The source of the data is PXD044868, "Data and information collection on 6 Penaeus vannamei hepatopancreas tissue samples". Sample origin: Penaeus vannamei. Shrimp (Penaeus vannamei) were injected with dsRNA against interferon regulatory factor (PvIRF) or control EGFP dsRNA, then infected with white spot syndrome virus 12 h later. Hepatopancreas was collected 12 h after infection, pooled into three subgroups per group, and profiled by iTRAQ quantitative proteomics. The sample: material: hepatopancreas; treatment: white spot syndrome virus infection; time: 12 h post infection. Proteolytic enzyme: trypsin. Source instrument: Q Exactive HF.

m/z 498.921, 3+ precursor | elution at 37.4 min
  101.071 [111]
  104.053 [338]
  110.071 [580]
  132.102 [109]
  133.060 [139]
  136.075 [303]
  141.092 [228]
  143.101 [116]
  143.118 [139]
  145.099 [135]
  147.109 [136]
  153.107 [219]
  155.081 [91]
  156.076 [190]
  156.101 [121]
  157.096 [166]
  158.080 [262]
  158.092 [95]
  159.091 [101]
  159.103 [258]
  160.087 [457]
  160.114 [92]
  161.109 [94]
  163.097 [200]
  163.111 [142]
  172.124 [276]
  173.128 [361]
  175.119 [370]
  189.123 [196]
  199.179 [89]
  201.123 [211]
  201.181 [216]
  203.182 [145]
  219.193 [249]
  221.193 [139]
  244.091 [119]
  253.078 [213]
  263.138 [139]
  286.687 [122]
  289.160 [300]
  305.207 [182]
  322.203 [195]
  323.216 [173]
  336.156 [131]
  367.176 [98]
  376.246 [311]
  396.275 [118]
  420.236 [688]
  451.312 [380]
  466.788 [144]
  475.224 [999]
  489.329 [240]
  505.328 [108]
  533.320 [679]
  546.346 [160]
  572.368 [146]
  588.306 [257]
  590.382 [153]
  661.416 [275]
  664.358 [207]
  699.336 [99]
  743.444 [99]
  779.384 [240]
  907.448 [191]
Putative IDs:
1) [iTRAQ8plex]-DLMDQIGEGGR - 0.65
2) [iTRAQ8plex]-DLMDQLGEGGR - 0.35
These differ only by I and L, which have the same mass.
Assignments (first sequence): {"101.071": "imm Q", "104.053": "imm M", "158.092": "y1-NH3", "175.119": "y1", "244.091": "internal GEG", "289.160": "y3", "420.236": "b1", "475.224": "y5", "505.328": "a2", "533.320": "b2", "588.306": "y6", "664.358": "b3", "699.336": "y7-NH3", "779.384": "b4", "907.448": "b5"}